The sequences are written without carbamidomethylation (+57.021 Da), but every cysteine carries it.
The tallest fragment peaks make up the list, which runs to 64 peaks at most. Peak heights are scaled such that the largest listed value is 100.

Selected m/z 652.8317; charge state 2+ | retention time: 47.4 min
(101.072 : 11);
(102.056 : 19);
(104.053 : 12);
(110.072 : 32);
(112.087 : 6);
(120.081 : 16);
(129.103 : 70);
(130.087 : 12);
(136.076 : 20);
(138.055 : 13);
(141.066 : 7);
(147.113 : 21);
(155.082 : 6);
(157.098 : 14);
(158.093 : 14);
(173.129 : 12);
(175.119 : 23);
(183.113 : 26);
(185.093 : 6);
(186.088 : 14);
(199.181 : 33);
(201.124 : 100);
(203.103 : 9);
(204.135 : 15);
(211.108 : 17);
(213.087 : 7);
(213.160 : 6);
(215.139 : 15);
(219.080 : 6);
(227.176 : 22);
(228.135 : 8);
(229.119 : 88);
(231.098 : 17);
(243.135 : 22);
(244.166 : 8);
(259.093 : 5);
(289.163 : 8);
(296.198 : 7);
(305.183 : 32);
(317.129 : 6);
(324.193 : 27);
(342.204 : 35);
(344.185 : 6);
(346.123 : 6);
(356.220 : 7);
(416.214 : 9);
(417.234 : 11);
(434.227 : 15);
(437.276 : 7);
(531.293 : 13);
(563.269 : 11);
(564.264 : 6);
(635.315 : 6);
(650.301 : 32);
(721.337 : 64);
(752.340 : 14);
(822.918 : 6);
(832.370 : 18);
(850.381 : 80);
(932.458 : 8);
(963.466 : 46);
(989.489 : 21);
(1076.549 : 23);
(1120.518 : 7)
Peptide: EVLLEASEETGK
Est. probability: 0.99
PTMs: none; Calculated monoisotopic mass: 1303.6507 Da; Intensity explained: 70%; Backbone bonds with an ion: 10 of 11; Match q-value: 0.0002; Protein's organism: Homo sapiens; Order not shown by the fragments: E1-V2
Peak identities:
m/z 102.06: a1
m/z 129.10: y1-H2O
m/z 130.09: y1-NH3
m/z 147.11: y1
m/z 199.18: internal-LL-CO
m/z 201.12: a2
m/z 203.10: internal-ET-CO
m/z 204.14: y2
m/z 211.11: b2-H2O
m/z 213.09: internal-ET-H2O
m/z 213.16: internal-VL
m/z 215.14: internal-LE-CO
m/z 227.18: internal-LL
m/z 229.12: b2
m/z 231.10: internal-ET
m/z 243.14: internal-LE
m/z 259.09: internal-EE
m/z 305.18: y3
m/z 324.19: b3-H2O
m/z 342.20: b3
m/z 346.12: internal-SEE
m/z 356.22: internal-LLE
m/z 416.21: y4-H2O
m/z 434.23: y4
m/z 437.28: b4-H2O
m/z 563.27: y5
m/z 650.30: y6
m/z 721.34: y7
m/z 832.37: y8-H2O
m/z 850.38: y8
m/z 963.47: y9
m/z 1076.55: y10
Probably co-isolated: NAMGCQILENR (2+), giving y1 175.12, b2 186.09, y2 289.16, b3 317.13, y4 531.29, y7 932.46, y8 989.49

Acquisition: The sample was taken from Homo sapiens. Experimental condition: time: 7 h; method: label-free. Protease used: trypsin. Fragmentation | HCD.